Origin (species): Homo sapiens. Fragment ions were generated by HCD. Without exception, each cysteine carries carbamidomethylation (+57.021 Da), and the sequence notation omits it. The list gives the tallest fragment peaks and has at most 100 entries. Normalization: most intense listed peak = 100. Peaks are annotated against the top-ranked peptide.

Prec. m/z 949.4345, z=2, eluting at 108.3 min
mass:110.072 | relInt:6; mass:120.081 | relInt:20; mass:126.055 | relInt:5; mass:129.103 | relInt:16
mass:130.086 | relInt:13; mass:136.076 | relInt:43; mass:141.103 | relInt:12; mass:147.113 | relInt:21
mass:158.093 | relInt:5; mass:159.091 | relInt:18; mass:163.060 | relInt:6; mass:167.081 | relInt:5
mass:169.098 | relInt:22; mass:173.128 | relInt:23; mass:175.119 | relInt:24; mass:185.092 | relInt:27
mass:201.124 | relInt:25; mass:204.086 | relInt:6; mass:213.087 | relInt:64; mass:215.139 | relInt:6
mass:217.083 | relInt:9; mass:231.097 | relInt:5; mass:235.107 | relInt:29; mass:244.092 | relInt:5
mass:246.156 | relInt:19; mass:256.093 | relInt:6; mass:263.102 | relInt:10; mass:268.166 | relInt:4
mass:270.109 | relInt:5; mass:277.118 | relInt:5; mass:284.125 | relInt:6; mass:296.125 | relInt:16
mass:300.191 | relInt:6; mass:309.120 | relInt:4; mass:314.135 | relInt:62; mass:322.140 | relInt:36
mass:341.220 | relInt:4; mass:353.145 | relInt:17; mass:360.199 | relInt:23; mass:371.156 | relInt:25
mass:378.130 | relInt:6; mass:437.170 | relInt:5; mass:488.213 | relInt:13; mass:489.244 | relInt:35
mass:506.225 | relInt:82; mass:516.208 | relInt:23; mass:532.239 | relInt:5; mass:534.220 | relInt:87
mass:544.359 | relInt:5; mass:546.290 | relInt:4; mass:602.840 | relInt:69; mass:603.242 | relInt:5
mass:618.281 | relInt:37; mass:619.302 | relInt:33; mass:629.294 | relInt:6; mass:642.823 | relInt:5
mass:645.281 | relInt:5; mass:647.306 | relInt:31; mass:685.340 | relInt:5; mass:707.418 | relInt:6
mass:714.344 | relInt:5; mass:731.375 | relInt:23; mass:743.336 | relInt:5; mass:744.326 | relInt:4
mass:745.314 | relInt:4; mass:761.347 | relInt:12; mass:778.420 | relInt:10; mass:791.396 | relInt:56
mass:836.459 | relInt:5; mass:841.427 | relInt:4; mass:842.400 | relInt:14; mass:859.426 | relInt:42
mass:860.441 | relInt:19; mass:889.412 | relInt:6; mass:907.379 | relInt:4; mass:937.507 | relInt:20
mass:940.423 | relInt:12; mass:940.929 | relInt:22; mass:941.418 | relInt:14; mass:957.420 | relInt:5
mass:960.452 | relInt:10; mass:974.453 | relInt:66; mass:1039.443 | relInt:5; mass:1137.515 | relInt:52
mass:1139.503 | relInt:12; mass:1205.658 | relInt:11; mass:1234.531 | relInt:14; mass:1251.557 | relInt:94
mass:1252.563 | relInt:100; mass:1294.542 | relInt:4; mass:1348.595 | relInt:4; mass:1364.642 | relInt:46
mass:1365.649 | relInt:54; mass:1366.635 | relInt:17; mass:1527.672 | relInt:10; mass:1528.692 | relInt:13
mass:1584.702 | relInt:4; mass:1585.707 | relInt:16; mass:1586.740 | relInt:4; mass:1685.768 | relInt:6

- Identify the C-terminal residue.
  Arginine, i.e. R.

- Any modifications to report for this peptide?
  No modifications to list.

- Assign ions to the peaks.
  - Y immonium, 136.076
- y(1)-NH3, 158.093
- y(1), 175.119
- a(2), 185.092
- b(2), 213.087
- int DT, 217.083
- int DQ, 244.092
- y(2), 246.156
- b(3)-H2O, 296.125
- b(3), 314.135
- int TGY, 322.140
- b(4)-H2O, 353.145
- y(3), 360.199
- b(4), 371.156
- int DTGY, 437.170
- y(4), 489.244
- a(5), 506.225
- b(5)-H2O, 516.208
- b(5), 534.220
- y(5), 618.281
- b(6)-H2O, 629.294
- b(6), 647.306
- y(6)-NH3, 714.344
- y(6), 731.375
- b(7)-H2O, 743.336
- b(7)-NH3, 744.326
- b(7), 761.347
- y(7)-NH3, 842.400
- y(7), 859.426
- b(8)-NH3, 907.379
- p-H2O++, 940.423
- p-NH3++, 940.929
- y(8)-NH3, 957.420
- y(8), 974.453
- b(9), 1039.443
- y(9), 1137.515
- y(10)-NH3, 1234.531
- y(10), 1251.557
- y(10) isotope, 1252.563
- y(11), 1364.642
- y(11) isotope, 1365.649
- y(14), 1685.768

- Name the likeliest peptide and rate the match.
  {"PDTGYINYDQLEENAR": "99%"}

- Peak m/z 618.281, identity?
  The peak at m/z 618.281 is y(5): the last 5 residues (EENAR), charge 1+.

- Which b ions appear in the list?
  b2, b3, b4, b5, b6, b7 and b9.

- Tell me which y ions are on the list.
  y1, y2, y3, y4, y5, y6, y7, y8, y9, y10, y11 and y14.

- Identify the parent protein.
  Serine hydroxymethyltransferase, cytosolic (SHMT1, P34896), residues 176 to 191.